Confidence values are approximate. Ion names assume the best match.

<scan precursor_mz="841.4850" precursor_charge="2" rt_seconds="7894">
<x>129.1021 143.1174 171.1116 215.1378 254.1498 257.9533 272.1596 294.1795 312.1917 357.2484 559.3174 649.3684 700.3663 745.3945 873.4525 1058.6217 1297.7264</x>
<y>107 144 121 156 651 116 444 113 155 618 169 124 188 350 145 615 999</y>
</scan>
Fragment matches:
559.3174,y7
745.3945,y8
873.4525,y9
1297.7264,y13
649.3684,y13^2
215.1378,b2
272.1596,b3
129.1021,y1-H2O
254.1498,b3-H2O
143.1174,GI-CO internal
171.1116,GI internal
294.1795,IPT-H2O internal
312.1917,IPT internal
Candidate peptides:
1. LTGIPTLLQWGGGAAVK (confidence 90%)
Formula: C78H128N20O21; Explained intensity: 71%; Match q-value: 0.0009; Protein's organism: Chlamydomonas reinhardtii; Order not fixed by the main ion series: L1-T2, P5-L8, G11-K17

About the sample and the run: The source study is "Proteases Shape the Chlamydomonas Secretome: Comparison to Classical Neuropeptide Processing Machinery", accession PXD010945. The sample material stems from Chlamydomonas reinhardtii. Experimental condition: material: soluble secretome of mating gametes; extract: SDS-PAGE gel slice, tryptic digest. Digestion was done with trypsin. Spectra from Orbitrap Fusion.